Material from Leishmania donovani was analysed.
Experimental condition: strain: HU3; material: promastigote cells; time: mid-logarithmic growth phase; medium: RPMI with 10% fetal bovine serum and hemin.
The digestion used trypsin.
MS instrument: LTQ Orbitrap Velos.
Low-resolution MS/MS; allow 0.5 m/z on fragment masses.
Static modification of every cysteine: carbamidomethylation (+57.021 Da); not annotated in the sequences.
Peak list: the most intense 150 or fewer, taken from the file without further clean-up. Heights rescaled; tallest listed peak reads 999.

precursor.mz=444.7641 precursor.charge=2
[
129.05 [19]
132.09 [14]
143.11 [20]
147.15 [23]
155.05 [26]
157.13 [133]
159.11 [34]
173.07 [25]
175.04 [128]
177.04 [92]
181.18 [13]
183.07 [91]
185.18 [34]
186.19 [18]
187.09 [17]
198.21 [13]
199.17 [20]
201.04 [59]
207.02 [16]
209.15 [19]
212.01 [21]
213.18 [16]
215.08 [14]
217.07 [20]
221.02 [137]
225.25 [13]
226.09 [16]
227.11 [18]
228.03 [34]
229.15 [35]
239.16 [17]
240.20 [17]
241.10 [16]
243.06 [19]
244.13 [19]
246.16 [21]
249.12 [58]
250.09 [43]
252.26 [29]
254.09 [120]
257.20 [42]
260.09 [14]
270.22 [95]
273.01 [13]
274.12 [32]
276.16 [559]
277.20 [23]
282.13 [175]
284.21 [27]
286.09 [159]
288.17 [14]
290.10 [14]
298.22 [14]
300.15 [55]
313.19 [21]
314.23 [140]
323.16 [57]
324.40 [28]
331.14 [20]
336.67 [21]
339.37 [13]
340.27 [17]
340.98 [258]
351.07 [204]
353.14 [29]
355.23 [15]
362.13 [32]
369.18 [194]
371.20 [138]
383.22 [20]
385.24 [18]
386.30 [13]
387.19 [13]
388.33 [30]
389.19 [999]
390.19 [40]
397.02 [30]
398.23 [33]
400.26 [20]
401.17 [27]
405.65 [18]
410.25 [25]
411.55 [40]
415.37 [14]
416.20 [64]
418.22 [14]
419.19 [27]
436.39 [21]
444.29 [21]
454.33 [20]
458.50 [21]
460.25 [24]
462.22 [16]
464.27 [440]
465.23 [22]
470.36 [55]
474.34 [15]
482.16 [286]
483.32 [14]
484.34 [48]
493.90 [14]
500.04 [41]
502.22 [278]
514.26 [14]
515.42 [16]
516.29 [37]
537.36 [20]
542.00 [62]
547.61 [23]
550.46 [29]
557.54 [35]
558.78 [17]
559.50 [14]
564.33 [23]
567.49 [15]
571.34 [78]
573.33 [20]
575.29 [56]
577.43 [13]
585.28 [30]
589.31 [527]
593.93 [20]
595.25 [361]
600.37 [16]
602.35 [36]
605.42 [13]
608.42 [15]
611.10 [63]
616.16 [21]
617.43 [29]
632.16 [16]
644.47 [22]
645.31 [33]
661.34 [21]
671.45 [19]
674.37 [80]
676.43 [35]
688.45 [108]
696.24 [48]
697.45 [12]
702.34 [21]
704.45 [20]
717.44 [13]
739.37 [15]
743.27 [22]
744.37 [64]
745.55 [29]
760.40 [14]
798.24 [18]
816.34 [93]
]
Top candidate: EAVSLLTR, 99%
Chemical formula: C38H69N11O13 | Calculated mass: 887.5076 Da | Intensity explained: 49% | Protein's organism: Leishmania donovani | Residues whose order the peaks leave open: E1-A2
Explained peaks: 157.13 is y1-H2O, 173.07 is a2, 175.04 is y1, 183.07 is b2-H2O, 201.04 is b2, 276.16 is y2, 282.13 is b3-H2O, 286.09 is y5-H2O 2+, 300.15 is b3, 369.18 is b4-H2O, 371.20 is y3-H2O or y7-H2O 2+, 389.19 is y3, 390.19 is y3 13C, 482.16 is b5-H2O, 483.32 is b5-H2O 13C, 502.22 is y4, 571.34 is y5-H2O, 589.31 is y5, 595.25 is b6-H2O, 688.45 is y6